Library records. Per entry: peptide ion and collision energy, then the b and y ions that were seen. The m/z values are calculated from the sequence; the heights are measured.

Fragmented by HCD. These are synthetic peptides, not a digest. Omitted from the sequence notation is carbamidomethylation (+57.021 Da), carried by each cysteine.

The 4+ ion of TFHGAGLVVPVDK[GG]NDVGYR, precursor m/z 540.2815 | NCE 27
175.119[30] <y1>
386.182[20] <b3>
392.211[30] <b8 2+>
395.204[160] <y3>
426.214[90] <y10 3+>
441.745[20] <b9 2+>
459.237[10] <y11 3+>
483.244[10] <y7 2+>
494.272[90] <y4>
514.241[20] <b5>
571.262[30] <b6>
590.291[30] <y9 2+>
609.299[30] <y5>
638.818[999] <y10 2+>
684.346[230] <b7>
686.357[20] <y18 3+>
688.352[100] <y11 2+>
723.342[40] <y6>
783.415[450] <b8>
882.483[80] <b9>
965.480[20] <y7>
1080.507[80] <y8>
1179.575[20] <y9>

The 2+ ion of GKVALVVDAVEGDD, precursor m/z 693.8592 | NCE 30
134.045[629] <y1>
186.124[220] <b2>
249.072[799] <y2>
285.192[160] <b3>
306.093[420] <y3>
356.229[300] <b4>
427.261[130] <b9 2+>
435.136[749] <y4>
469.313[609] <b5>
534.204[200] <y5>
568.382[999] <b6>
605.241[80] <y6>
667.450[619] <b7>
720.268[100] <y7>
782.477[240] <b8>
819.337[130] <y8>
853.514[729] <b9>
918.405[60] <y9>
952.583[739] <b10>
1081.625[360] <b11>
1138.647[140] <b12>

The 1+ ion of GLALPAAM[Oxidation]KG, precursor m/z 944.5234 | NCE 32
171.113[90] <b2>
204.134[90] <y2>
242.150[470] <b3>
351.170[180] <y3>
355.234[80] <b4>
422.207[160] <y4>
452.287[40] <b5>
493.244[30] <y5>
523.324[70] <b6>
590.297[999] <y6>
594.361[150] <b7>
703.381[120] <y7>
741.396[40] <b8>
774.418[50] <y8>

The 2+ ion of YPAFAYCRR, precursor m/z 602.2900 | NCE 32
175.119[350] <y1>
261.123[220] <b2>
331.220[30] <y2>
332.160[160] <b3>
363.179[20] <y5 2+>
436.713[60] <y6 2+>
472.232[100] <y7 2+>
479.229[40] <b4>
491.251[40] <y3>
520.758[999] <y8 2+>
550.266[40] <b5>
654.314[30] <y4>
713.329[20] <b6>
725.351[70] <y5>
872.420[50] <y6>
943.457[70] <y7>
1029.461[70] <b8>
1040.509[20] <y8>

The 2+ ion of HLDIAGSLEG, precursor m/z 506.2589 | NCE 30
205.082[170] <y2>
251.150[120] <b2>
275.653[90] <b5 2+>
304.164[40] <b6 2+>
318.166[40] <y3>
347.680[100] <b7 2+>
366.177[110] <b3>
479.261[220] <b4>
550.298[230] <b5>
607.320[260] <b6>
694.352[999] <b7>
807.436[370] <b8>

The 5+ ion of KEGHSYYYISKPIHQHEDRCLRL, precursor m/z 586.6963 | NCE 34
132.102[110] <y1>
226.616[40] <b4 2+>
258.145[20] <b2>
270.132[40] <b5 2+>
288.203[10] <y2>
351.664[70] <b6 2+>
359.213[60] <y5 2+>
410.193[10] <b10 3+>
416.727[110] <y6 2+>
433.196[80] <b7 2+>
452.225[90] <b4>
455.226[110] <y10 3+>
481.248[30] <y7 2+>
492.921[20] <y11 3+>
514.727[50] <b8 2+>
525.272[240] <y12 3+>
539.257[80] <b5>
549.777[90] <y8 2+>
561.318[20] <y4>
567.970[50] <y13 3+>
571.269[10] <b9 2+>
596.981[90] <y14 3+>
613.807[120] <y9 2+>
634.676[90] <y15 3+>
682.336[300] <y10 2+>
689.030[90] <y16 3+>
702.321[80] <b6>
717.419[60] <y5>
738.878[110] <y11 2+>
743.385[90] <y17 3+>
787.404[999] <y12 2+>
790.386[30] <b19 3+>
851.452[70] <y13 2+>
865.384[70] <b7>
894.968[310] <y14 2+>
951.510[80] <y15 2+>
1028.447[40] <b8>

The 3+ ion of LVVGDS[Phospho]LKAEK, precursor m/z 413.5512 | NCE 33
147.113[729] <y1>
213.160[999] <b2>
276.155[210] <y2>
347.193[529] <y3>
435.702[30] <y7 2+>
464.213[400] <y8 2+>
475.287[400] <y4>
513.747[230] <y9 2+>
588.372[350] <y5>
755.370[80] <y6>
927.418[320] <y8>

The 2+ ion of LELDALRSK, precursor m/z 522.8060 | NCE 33
147.113[130] <y1>
234.145[60] <y2>
243.134[679] <b2>
287.687[40] <y5 2+>
345.201[40] <y6 2+>
356.218[30] <b3>
390.246[60] <y3>
401.743[200] <y7 2+>
466.264[110] <y8 2+>
503.330[110] <y4>
574.367[410] <y5>
689.394[599] <y6>
802.478[999] <y7>
811.467[30] <b7>
931.521[290] <y8>